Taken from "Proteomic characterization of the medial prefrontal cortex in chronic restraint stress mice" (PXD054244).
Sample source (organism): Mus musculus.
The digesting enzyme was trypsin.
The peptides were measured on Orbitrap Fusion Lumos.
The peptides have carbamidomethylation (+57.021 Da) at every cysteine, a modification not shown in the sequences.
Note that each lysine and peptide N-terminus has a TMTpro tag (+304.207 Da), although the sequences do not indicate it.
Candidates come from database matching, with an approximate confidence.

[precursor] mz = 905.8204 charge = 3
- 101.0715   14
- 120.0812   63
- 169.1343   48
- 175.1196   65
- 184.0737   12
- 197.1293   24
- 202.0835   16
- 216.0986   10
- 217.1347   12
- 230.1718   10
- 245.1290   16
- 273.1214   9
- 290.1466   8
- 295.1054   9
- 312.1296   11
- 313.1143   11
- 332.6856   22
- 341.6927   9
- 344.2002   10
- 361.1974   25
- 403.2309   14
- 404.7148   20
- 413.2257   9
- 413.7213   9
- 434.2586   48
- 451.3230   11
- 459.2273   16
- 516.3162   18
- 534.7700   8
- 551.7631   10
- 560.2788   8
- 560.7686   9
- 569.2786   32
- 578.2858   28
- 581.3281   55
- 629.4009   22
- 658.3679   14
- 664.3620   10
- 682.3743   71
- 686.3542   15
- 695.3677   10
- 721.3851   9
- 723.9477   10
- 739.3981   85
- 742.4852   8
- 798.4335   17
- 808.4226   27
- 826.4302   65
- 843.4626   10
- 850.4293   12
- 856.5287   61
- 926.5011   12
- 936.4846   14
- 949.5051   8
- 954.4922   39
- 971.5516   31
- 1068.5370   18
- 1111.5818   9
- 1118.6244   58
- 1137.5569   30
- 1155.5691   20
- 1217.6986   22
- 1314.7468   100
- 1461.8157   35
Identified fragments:
imm(Q): 101.0715
imm(F): 120.0812
PV-CO internal: 169.1343
y1: 175.1196
NS-H2O internal: 184.0737
PV internal: 197.1293
NS internal: 202.0835
SQ internal: 216.0986
FP-CO internal: 217.1347
FP internal: 245.1290
y2-NH3: 273.1214
y2: 290.1466
VFP internal: 344.2002
y3: 403.2309
b1: 434.2586
PVFD internal: 459.2273
y4: 516.3162
b2: 581.3281
y5: 629.4009
b3-H2O: 664.3620
b3: 682.3743
PVFDNL internal: 686.3542
b4-H2O: 721.3851
b4: 739.3981
y6: 742.4852
a5: 798.4335
b5-H2O: 808.4226
b5: 826.4302
y7: 856.5287
b6-H2O: 936.4846
b6: 954.4922
y8: 971.5516
b7: 1068.5370
y9: 1118.6244
b8-H2O: 1137.5569
b8: 1155.5691
y10: 1217.6986
y11: 1314.7468
y12: 1461.8157
Suggested sequence: EFTGSQNSVFPVFDNLLLLDR (very high, 99%)
Calculated mass: 2714.4240 Da
Error: +5.6 ppm
Cleavages seen: 20 of 20
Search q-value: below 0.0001
Source protein: Vacuolar protein sorting-associated protein 33A (Vps33a, Q9D2N9)
Taxon: Mus musculus
Order taken from the database: none